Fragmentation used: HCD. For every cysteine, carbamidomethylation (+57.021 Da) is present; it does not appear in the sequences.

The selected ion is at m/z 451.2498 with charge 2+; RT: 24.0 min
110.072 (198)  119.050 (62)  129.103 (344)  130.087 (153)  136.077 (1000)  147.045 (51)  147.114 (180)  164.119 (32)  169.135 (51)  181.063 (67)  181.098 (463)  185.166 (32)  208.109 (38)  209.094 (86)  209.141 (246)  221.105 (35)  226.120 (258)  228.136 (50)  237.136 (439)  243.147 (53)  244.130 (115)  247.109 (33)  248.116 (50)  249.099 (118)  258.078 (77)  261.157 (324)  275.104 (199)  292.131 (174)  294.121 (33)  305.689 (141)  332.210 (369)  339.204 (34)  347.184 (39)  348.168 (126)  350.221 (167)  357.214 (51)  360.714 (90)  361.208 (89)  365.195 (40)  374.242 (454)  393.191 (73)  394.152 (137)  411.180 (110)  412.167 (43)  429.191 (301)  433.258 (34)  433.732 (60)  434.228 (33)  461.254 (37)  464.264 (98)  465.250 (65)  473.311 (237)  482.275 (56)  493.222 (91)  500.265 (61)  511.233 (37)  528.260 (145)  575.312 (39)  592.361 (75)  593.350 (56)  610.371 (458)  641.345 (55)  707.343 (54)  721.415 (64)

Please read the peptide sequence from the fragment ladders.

With m/z 451.2498 and charge 2+, the precursor has a neutral mass of 900.485 Da.

y-ion ladder, read starting at the C-terminus, from H2O plus a proton (19.018):
y1 147.114: +128.096 = K
y2 261.157: +114.043 = N
y3 374.242: +113.085 = L/I
y4 473.311: +99.069 = V
y5 610.371: +137.060 = H
From the final y ion to the full peptide (MH+): 291.12 = maybe Q + Y; order not shown

b ladder, starting at 1.007 for a proton, read from the N-terminus:
b2 292.131: +291.124 = maybe Q + Y; order not shown
b3 429.191: +137.060 = H
b4 528.260: +99.069 = V
b5 641.345: +113.085 = L/I
The gap from the last b ion to the whole peptide (MH+, less water) is 242.14, which corresponds to maybe E + L/I, or K + N; order not shown

What the steps support is <291.124>HVLNK; they leave the rest open. Mass does not tell L from I, so L stands for either.

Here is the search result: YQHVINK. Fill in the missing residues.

The gap of 291.124 is YQ, calculated 291.122.
Its calculated mass is 900.482 Da, and the precursor gives 900.485.

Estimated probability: 99%
Peak identities:
110.07  Imm-H
129.10  y1-H2O
130.09  y1-NH3
136.08  Imm-Y
147.11  y1
209.14  int HV-CO
228.14  int IN
237.14  int HV
243.15  y2-H2O
244.13  y2-NH3
261.16  y2
275.10  b2-NH3
292.13  b2
305.69  y5++
350.22  int HVI
357.21  y3-NH3
361.21  y6-NH3++
365.20  int QHV
374.24  y3
411.18  b3-H2O
412.17  b3-NH3
429.19  b3
464.26  int HVIN
473.31  y4
500.27  a4
511.23  b4-NH3
528.26  b4
610.37  y5
641.35  b5